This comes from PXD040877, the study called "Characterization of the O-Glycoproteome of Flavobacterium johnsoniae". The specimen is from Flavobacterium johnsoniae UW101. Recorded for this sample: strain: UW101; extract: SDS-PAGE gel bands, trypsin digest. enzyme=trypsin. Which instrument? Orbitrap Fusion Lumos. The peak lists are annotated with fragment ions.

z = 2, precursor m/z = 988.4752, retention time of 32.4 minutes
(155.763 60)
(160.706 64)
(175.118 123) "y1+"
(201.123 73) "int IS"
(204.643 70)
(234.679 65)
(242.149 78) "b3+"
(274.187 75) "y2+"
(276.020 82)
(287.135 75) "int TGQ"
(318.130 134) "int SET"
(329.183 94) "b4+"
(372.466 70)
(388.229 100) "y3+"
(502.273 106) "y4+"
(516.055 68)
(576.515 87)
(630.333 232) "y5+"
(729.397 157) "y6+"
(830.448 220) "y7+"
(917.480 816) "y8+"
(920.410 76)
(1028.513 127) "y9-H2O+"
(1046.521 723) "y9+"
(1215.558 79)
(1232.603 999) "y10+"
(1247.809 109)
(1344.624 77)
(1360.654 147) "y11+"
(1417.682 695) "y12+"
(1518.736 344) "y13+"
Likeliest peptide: AGISETGQWESTVQNNVR
Estimated probability: 0.99
Formula: C82H130N26O31 | Matched intensity: 85% | Bond coverage: 15 of 17 | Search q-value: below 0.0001 | Protein's organism: Flavobacterium johnsoniae | Order taken from the database: A1-I3